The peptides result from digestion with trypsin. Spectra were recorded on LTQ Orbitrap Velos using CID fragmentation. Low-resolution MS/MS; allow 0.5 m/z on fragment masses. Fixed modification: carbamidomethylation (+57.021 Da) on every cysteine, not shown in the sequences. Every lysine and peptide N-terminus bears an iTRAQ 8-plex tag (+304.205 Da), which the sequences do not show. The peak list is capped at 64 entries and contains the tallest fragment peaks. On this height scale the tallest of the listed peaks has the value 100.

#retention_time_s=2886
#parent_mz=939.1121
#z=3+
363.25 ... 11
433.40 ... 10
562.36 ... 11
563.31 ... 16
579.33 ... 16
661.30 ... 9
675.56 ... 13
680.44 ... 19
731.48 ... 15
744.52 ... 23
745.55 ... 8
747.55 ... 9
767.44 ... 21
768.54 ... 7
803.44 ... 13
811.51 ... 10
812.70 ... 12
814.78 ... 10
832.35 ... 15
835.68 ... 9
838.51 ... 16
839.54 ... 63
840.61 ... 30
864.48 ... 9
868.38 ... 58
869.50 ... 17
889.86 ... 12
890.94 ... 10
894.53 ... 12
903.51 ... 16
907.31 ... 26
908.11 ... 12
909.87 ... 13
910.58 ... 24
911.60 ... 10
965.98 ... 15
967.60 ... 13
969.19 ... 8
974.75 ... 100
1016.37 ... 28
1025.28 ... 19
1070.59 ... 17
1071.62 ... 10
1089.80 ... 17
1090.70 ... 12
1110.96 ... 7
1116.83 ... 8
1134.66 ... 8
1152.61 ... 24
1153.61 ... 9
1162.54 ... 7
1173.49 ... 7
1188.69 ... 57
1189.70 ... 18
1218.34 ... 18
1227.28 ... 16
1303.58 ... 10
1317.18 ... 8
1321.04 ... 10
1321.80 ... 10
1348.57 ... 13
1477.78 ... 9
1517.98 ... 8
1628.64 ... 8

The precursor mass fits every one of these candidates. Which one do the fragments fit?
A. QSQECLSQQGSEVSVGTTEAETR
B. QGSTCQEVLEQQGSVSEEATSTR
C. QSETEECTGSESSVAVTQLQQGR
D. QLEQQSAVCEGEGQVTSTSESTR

Candidate D.

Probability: 0.99
Peak assignments:
363.25 → y3
433.40 → b1
579.33 → y5
675.56 → b3
680.44 → y6
767.44 → y7
768.54 → y7 13C
803.44 → b4
814.78 → y15++
832.35 → b12++
868.38 → y8
869.50 → y8 13C
967.60 → y9
974.75 → b15++
1025.28 → b16++
1134.66 → y11-H2O
1152.61 → y11
1153.61 → y11 13C
1162.54 → b19++
1188.69 → b8
1189.70 → b8 13C
1218.34 → b20-H2O++
1227.28 → b20++
1321.04 → b22++
1477.78 → b10